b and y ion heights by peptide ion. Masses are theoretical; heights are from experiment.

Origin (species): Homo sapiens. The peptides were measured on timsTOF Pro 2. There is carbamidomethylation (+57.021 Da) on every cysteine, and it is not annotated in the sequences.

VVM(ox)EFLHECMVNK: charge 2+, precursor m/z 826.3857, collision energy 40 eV
261.156 70 y2
346.180 5 b3
360.224 59 y3
475.222 56 b4
491.265 52 y4
622.291 52 b5
651.295 57 y5
735.375 31 b6
780.338 49 y6
872.433 45 b7
917.397 55 y7
1030.481 32 y8
1177.549 74 y9
1306.592 59 y10
1391.616 100 b11

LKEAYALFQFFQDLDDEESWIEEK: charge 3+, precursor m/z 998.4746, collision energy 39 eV
276.155 55 y2
405.198 100 y3
518.282 39 y4
605.329 48 b5
676.366 74 b6
704.361 77 y5
743.890 70 b12^2+
754.325 35 y12^2+
789.451 35 b7
791.393 32 y6
801.404 74 b13^2+
920.436 67 y7
936.519 80 b8
965.423 92 y15^2+
1029.452 54 y16^2+
1064.578 45 b9
1102.987 51 y17^2+
1164.505 64 y9
1238.571 48 b20^2+
1279.532 51 y10

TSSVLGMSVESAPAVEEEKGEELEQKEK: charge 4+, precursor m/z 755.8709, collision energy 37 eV
404.250 47 y3
488.271 77 b5
545.293 68 b6
661.352 86 y5
676.333 58 b7
763.365 79 b8
774.436 56 y6
862.434 35 b9
887.939 47 y15^2+
903.478 52 y7
936.465 100 y16^2+
971.984 46 y17^2+
991.477 55 b10
1015.500 22 y18^2+
1080.021 68 y19^2+
1089.542 23 y9
1173.071 66 y21^2+

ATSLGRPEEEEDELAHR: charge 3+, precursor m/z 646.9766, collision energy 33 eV
248.653 49 y4^2+
312.178 38 y2
373.208 16 b4
383.215 32 y3
496.299 18 y4
625.342 27 y5
722.315 34 b13^2+
740.369 32 y6
755.350 33 y12^2+
783.861 70 y13^2+
812.426 30 b8
840.403 74 y14^2+
869.411 41 y7
883.919 100 y15^2+
934.443 30 y16^2+
941.469 23 b9
1070.511 7 b10
1127.496 20 y9
1353.592 17 y11

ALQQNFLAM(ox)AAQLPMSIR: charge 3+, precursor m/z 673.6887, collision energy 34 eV
313.187 80 b3
441.246 52 b4
506.276 70 y4
555.289 77 b5
603.328 100 y5
702.357 47 b6
716.412 64 y6
815.441 58 b7
844.471 63 y7

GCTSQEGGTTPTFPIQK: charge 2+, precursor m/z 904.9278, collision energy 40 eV
275.171 29 y2
485.308 100 y4
534.198 10 b5
632.377 30 y5
663.240 30 b6
720.262 24 b7
830.477 19 y7
878.331 18 b9
931.525 15 y8
979.379 19 b10
1032.572 16 y9
1089.594 21 y10
1146.615 34 y11
1177.479 19 b12
1275.658 9 y12
1324.547 8 b13
1490.749 18 y14

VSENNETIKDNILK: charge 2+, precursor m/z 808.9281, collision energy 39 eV
260.197 52 y2
373.281 75 y3
487.324 32 y4
544.236 74 b5
602.351 47 y5
673.279 78 b6
730.446 44 y6
843.530 100 y7
944.578 24 y8
1073.620 50 y9
1187.663 11 y10
1357.659 29 b12